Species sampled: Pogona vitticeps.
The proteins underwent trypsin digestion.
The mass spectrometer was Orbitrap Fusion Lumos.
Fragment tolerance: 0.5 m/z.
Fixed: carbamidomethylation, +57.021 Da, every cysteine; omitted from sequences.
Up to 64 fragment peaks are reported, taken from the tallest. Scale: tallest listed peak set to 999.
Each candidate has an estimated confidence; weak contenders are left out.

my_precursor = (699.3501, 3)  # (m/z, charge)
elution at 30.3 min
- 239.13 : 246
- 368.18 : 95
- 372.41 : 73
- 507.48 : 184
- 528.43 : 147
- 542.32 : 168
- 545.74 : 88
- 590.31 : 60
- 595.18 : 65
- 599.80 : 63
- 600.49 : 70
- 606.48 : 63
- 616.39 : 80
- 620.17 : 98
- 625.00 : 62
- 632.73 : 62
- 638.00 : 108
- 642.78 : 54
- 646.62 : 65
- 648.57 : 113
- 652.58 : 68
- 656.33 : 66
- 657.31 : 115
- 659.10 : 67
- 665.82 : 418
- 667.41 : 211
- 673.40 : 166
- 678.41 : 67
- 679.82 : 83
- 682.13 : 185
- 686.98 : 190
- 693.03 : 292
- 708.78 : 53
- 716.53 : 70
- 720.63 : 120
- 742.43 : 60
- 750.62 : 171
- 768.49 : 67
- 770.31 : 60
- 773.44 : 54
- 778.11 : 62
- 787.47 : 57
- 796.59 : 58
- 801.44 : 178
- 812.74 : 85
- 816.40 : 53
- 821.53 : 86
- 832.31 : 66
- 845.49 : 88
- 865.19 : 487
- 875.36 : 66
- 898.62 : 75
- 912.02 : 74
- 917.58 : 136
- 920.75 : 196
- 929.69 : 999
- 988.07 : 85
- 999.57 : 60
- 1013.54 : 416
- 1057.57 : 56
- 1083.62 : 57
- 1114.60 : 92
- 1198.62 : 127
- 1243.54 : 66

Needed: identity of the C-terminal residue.
R, that is, arginine.

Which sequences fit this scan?
THESSDIKGKPDQGPSSVAR (0.99)

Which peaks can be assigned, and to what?
y6 = 616.39 | y7 = 673.40 | y8 = 801.44 | y10 = 1013.54 | y10^2+ = 507.48 | y12 = 1198.62 | y12^2+ = 599.80 | y14^2+ = 720.63 | y15^2+ = 778.11 | y16^2+ = 821.53 | y17^2+ = 865.19 | y18^2+ = 929.69 | y18^3+ = 620.17 | y19^3+ = 665.82 | b2 = 239.13 | b3 = 368.18 | b6 = 657.31 | b7 = 770.31 | b10 = 1083.62 | b12^2+ = 648.57 | y7-NH3 = 656.33 | b5 or b10^2+ = 542.32

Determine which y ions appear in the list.
y6, y7, y8, y10, y12, y14, y15, y16, y17, y18 and y19.

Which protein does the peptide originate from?
Echinoderm microtubule-associated protein-like 3 isoform X2 (EML3, A0ABM5F4K7), residues 247 to 266.

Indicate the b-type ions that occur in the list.
b2, b3, b6, b7, b10 and b12.

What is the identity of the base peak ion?
m/z 929.69, ion y18^2+, the last 18 residues (ESSDIKGKPDQGPSSVAR), charge 2+.